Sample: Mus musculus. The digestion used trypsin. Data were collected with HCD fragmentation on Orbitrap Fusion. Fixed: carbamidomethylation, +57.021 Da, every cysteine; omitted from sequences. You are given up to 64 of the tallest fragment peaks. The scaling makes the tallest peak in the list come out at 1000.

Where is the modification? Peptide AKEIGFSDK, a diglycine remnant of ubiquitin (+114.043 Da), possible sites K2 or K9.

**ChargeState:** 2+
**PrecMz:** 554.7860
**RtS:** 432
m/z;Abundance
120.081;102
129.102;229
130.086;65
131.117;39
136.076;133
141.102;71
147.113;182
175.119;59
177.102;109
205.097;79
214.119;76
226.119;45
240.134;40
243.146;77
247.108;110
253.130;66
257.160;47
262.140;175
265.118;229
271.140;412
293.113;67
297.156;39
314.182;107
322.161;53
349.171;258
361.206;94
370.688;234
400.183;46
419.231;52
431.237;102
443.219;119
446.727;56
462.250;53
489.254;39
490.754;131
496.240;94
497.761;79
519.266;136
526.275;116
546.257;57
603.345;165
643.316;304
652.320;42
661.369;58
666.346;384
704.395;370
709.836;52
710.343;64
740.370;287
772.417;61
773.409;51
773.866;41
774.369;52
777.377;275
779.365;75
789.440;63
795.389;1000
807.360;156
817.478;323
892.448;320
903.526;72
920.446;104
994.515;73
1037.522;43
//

Site assignment: K2 (AK[GG]EIGFSDK). Placement on K2 fits y3 at 349.171, y6 at 666.346 and y7 at 795.389; placement on K9 does not.

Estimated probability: 99%
Fragment matches: 120.081 = Imm-F, 129.102 = y1-H2O, 130.086 = y1-NH3, 147.113 = y1, 262.140 = y2, 297.156 = b2-NH3, 314.182 = b2, 349.171 = y3, 496.240 = y4, 519.266 = y8++, 666.346 = y6, 777.377 = y7-H2O, 795.389 = y7, 1037.522 = y8